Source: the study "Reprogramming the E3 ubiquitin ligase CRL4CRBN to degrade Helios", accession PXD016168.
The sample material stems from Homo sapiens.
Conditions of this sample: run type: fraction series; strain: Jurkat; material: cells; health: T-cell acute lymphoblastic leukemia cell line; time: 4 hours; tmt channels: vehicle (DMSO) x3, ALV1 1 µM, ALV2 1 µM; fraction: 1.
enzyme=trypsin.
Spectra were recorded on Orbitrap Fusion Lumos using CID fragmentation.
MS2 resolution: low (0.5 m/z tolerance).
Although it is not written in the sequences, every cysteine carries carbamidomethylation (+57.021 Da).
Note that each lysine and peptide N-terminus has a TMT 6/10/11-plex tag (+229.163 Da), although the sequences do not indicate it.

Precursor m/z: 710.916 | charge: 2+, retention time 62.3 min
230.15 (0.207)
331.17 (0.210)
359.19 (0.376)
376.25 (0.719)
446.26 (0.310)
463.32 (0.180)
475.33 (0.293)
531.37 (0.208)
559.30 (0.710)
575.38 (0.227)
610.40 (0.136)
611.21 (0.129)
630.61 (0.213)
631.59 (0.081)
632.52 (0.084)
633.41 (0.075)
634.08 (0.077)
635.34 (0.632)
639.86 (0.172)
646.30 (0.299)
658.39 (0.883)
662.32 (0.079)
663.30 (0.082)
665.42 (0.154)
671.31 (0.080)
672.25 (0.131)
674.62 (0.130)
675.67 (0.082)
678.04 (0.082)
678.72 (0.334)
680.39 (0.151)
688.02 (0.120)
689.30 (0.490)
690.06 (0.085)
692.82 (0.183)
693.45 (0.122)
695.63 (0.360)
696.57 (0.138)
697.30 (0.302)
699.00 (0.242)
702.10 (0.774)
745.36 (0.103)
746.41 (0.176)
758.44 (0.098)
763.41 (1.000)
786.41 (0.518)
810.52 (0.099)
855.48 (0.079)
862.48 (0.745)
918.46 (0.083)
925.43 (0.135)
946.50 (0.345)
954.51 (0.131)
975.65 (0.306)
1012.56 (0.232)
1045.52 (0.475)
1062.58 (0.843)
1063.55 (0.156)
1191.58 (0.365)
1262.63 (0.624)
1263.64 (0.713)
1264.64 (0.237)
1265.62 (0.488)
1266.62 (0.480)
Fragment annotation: y1 = 376.25 | y2 = 475.33 | y3 = 635.34 | y4 = 763.41 | y5 = 862.48 | y6 = 975.65 | y7 = 1062.58 | b1 = 359.19 | b2 = 446.26 | b3 = 559.30 | b4 = 658.39 | b5 = 786.41 | b6 = 946.50 | b7 = 1045.52 | y4-H2O = 745.36 | y4-NH3 = 746.41 | a1 = 331.17 | a3 = 531.37 | a5 = 758.44 | a6 = 918.46 | parent-H2O²⁺ = 702.10 | y7 13C = 1063.55
Likeliest peptide: ESLVQCVK (confidence 99%)
Modified residues: only the fixed ones | Theoretical neutral mass: 1419.8161 Da | Share of listed intensity explained: 53% | Bond coverage: 7 of 7 | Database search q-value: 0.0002 | From protein: Centrosomal protein of 68 kDa (CEP68, Q76N32) | Organism: Homo sapiens